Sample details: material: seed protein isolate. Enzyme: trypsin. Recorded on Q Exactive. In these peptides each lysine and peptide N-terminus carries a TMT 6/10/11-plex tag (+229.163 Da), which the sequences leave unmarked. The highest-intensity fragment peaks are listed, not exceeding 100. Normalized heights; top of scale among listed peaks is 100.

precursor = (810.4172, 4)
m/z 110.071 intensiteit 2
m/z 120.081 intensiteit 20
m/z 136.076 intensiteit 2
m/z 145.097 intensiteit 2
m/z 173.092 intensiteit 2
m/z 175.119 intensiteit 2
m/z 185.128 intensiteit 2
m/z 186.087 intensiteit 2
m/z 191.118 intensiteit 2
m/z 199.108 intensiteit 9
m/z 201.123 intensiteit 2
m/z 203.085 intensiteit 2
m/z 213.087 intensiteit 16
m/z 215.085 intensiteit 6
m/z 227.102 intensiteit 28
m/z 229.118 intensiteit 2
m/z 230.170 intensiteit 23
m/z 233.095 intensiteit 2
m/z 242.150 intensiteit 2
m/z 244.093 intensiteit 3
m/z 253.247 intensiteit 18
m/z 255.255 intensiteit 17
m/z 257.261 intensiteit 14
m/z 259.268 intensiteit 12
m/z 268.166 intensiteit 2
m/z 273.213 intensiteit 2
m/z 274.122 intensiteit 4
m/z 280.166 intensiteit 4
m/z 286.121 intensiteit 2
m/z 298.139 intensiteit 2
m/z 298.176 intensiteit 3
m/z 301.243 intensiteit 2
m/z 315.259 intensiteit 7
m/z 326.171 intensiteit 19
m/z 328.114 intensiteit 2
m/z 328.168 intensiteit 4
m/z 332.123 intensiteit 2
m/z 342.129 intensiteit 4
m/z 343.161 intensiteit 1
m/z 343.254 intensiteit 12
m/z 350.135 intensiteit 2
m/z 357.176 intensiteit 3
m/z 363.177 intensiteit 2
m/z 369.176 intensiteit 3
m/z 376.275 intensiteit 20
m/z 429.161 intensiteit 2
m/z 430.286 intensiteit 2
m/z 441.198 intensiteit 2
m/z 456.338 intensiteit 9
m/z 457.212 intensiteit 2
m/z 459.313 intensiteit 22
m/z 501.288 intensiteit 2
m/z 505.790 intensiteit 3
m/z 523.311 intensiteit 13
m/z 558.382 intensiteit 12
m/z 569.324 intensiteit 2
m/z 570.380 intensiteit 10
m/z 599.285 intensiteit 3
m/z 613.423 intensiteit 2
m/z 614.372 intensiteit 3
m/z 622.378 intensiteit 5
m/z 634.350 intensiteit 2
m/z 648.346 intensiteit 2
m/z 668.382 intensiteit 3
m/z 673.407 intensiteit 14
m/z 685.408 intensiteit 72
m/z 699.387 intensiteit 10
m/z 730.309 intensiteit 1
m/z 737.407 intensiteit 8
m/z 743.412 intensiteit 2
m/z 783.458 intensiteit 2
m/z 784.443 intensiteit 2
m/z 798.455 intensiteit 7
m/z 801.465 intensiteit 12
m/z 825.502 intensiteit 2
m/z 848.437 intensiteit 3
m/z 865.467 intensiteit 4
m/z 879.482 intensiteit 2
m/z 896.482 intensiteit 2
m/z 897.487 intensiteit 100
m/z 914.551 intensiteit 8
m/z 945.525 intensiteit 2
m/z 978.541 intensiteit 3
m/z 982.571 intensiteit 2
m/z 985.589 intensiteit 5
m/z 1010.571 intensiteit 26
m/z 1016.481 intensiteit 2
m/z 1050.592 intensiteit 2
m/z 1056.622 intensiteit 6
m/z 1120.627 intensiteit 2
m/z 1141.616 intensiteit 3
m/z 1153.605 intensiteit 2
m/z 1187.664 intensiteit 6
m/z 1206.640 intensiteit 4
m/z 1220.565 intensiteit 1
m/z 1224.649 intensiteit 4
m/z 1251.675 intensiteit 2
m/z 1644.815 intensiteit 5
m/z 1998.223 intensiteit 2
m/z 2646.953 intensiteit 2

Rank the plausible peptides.
- ILNDPDLMTAFSDPEVMAALQDVM(+15.99)K 0.99

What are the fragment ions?
y1 (376.275) | y2 (523.311) | y3 (622.378) | y4 (737.407) | y5 (865.467) | y6 (978.541) | y8 (1120.627) | y9 (1251.675) | b1 (343.254) | b2 (456.338) | b3 (570.380) | b4 (685.408) | b6 (897.487) | b7 (1010.571) | b8 (1141.616) | y2-CH4SO (459.313) | y3-CH4SO (558.382) | y4-CH4SO (673.407) | y5-CH4SO (801.465) | y5-NH3 (848.437) | y6-CH4SO (914.551) | y7-CH4SO (985.589) | y8-CH4SO (1056.622) | y9-CH4SO (1187.664) | b4-NH3 (668.382) | b6-H2O (879.482) | b9-H2O (1224.649) | b13-H2O (1644.815) | a1 (315.259) | a7 (982.571) | internal-TA-CO (145.097) | internal-TA (173.092) | internal-AL (185.128) | internal-PE-CO (199.108) | internal-DL-CO (201.123) | internal-MA (203.085) | internal-DP (213.087) | internal-MT-H2O (215.085) | internal-PE (227.102) | internal-DL (229.118) | internal-MT (233.095) | internal-LQ (242.150) | internal-QD (244.093) | internal-MAA (274.122) | internal-PDL (326.171) | internal-DPD (328.114) | internal-FSD-H2O (332.123) | internal-DPE (342.129) | internal-LND (343.161) | internal-FSD (350.135) | internal-LQD (357.176) | internal-SDPE (429.161) | internal-DPDL (441.198) | internal-PDLM (457.212) | internal-PEVMAA (599.285) | Imm-F (120.081) | tag ion (230.170)

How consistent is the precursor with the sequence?
Error +0.6 ppm vs. calculated m/z 810.4167.

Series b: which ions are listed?
b1, b2, b3, b4, b6, b7 and b8.

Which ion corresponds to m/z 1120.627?
m/z 1120.627: y8, the last 8 residues (AALQDVMK), charge 1+.

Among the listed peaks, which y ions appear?
y1, y2, y3, y4, y5, y6, y8 and y9.